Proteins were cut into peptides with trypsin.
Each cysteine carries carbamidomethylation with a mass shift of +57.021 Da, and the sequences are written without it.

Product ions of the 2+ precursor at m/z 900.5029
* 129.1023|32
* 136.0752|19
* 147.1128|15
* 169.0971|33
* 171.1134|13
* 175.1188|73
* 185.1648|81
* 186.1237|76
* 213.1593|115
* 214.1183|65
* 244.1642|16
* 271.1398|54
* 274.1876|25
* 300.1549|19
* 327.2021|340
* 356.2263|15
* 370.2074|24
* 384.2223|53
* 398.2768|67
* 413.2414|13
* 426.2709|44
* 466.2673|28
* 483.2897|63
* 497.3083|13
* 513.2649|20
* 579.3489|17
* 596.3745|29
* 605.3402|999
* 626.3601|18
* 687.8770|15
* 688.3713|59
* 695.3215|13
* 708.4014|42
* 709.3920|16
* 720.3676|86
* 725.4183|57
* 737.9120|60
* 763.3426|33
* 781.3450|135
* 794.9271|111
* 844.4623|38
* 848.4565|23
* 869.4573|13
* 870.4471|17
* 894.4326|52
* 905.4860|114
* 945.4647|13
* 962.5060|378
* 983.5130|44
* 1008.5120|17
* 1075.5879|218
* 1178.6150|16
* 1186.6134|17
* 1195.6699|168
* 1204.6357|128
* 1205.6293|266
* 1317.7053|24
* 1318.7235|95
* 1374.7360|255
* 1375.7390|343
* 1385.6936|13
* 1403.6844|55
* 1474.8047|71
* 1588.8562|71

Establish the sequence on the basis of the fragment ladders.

The precursor sits at m/z 900.5029 with charge 2+, so the neutral mass is 1798.991 Da.

y series, C-terminal end first, starting from the mass of water plus a proton (19.018):
y1 175.1188: +156.1010 = R
y2 274.1876: +99.0688 = V
y? 605.3402: +331.1526 = a gap (residues unknown)
y? 720.3676: +115.0274 = D
y? 848.4565: +128.0889 = K
y? 905.4860: +57.0295 = G
y? 962.5060: +57.0200 = G
y? 1075.5879: +113.0819 = L/I
y? 1204.6357: +129.0478 = E
y? 1317.7053: +113.0696 = L/I
y? 1374.7360: +57.0307 = G
End of the y ladder to MH+: 425.26 = a gap (residues unknown)

In the b series, reading runs from the N-terminus and begins at a proton (1.007):
b2 213.1593: +212.1520 = possibly L/I + V
b3 327.2021: +114.0428 = N
b4 426.2709: +99.0688 = V
b5 483.2897: +57.0188 = G
b6 596.3745: +113.0848 = L/I
b7 725.4183: +129.0438 = E
b? 1195.6699: +470.2516 = a gap (residues unknown)

That gives [212.1520]NVGLELGGKD[331.1526]VR; these steps do not settle the rest. Each L may be isoleucine.

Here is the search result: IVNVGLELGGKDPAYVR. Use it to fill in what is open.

- IV: calculated 212.152, observed 212.1520
- PAY: calculated 331.153, observed 331.1526
Peptide mass: 1798.994 Da (calculated).

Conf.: near certain, 99%
Fragment ions: 605.3402: y5 | 962.5060: y9 | 1375.7390: y13 iso1 | 327.2021: b3 | 1374.7360: y13 | 1075.5879: y10 | 1195.6699: b12 | 1204.6357: y11 | 213.1593: b2 | 905.4860: y8 | 720.3676: y6 | 185.1648: a2 | 186.1237: internal GK | 175.1188: y1 | 398.2768: a4 | 214.1183: internal VN | 483.2897: b5 | 725.4183: b7 | 271.1398: internal NVG | 384.2223: internal NVGL | 426.2709: b4 | 169.0971: internal PA | 596.3745: b6 | 466.2673: b5-NH3 | 274.1876: y2 | 370.2074: internal VNVG | 1317.7053: y12 | 848.4565: y7 | 136.0752: imm(Y) | 300.1549: internal GLE | 579.3489: b6-NH3 | 1186.6134: y11-H2O | 687.8770: y13++ | 356.2263: internal LGGK | 413.2414: internal GLEL | 171.1134: internal GL